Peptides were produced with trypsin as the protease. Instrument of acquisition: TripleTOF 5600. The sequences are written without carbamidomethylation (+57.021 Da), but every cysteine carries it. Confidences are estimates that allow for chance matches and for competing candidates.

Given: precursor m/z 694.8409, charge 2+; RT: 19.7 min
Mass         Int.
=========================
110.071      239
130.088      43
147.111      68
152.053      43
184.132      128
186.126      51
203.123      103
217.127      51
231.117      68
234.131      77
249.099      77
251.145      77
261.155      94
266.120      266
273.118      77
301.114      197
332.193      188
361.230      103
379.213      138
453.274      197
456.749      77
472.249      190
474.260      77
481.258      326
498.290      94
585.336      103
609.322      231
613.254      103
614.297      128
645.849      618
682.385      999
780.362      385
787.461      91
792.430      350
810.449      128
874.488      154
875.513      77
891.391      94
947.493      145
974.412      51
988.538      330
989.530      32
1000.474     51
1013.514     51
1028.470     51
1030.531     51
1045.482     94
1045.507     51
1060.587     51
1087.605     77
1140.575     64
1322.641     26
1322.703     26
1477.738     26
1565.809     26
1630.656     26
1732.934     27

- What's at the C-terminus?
  K (lysine).

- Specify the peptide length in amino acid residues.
  13 residues in total.

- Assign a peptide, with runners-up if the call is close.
  VMIHQPLGT[Phospho]AGGK
Probability: 99%

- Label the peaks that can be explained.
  [(110.071, "immonium H"), (130.088, "y1-NH3"), (147.111, "y1"), (203.123, "a2"), (231.117, "b2"), (261.155, "y3"), (332.193, "y4"), (472.249, "y6-H3PO4"), (474.260, "y10-H3PO4 2+"), (481.258, "b4"), (585.336, "y7-H3PO4"), (609.322, "b5"), (645.849, "prec-H3PO4 2+"), (682.385, "y8-H3PO4"), (780.362, "y8"), (810.449, "y9-H3PO4"), (891.391, "y9-NH3"), (947.493, "y10-H3PO4"), (1028.470, "y10-NH3"), (1045.482, "y10"), (1060.587, "y11-H3PO4")]

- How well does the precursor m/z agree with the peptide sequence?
  Calculated m/z 694.8414 implies an error of -0.8 ppm.

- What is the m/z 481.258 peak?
  Peak at m/z 481.258, assigned b4: the first 4 residues (VMIH), charge 1+.